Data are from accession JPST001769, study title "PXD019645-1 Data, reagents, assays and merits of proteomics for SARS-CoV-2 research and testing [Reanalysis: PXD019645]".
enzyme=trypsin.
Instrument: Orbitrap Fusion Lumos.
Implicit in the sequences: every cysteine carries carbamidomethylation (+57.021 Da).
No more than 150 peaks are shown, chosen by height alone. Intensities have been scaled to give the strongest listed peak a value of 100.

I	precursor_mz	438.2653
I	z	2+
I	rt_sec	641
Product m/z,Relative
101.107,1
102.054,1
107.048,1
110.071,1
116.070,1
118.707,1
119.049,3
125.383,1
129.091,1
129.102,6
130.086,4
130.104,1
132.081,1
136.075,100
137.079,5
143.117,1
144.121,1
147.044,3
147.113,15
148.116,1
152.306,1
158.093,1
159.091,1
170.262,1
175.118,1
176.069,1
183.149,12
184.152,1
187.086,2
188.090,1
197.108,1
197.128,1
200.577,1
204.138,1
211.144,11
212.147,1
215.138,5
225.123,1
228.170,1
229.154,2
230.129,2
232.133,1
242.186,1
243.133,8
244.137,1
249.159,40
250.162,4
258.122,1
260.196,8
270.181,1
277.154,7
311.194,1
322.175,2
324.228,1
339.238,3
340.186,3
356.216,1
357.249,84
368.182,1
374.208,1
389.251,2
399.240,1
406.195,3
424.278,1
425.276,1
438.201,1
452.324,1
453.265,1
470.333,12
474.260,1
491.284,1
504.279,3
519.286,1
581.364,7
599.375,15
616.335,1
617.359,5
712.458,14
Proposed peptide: YLEIPLK
ID confidence: firm
Modified residues: none; Molecular formula: C43H70N8O11; Theoretical neutral mass: 874.5164 Da; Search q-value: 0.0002
Annotated peaks: 136.075 [immonium Y], 357.249 [y3], 249.159 [a2], 599.375 [y5], 147.113 [y1], 712.458 [y6], 470.333 [y4], 183.149 [int IP-28], 211.144 [int IP], 243.133 [int LE], 260.196 [y2], 581.364 [y5-18], 277.154 [b2], 129.102 [y1-18], 137.079 [immonium Y+i], 215.138 [int LE-28], 130.086 [y1-17], 250.162 [a2+i], 340.186 [int EIP], 406.195 [b3], 339.238 [y3-18], 322.175 [int EIP-18], 242.186 [y2-18], 356.216 [int LEI], 324.228 [int IPL], 212.147 [int IP+i], 244.137 [int LE+i], 184.152 [int IP-28+i], 452.324 [y4-18], 148.116 [y1+i], 102.054 [immonium E], 225.123 [int LE-18], 616.335 [b5], 130.104 [y1-18+i], 101.107 [immonium K]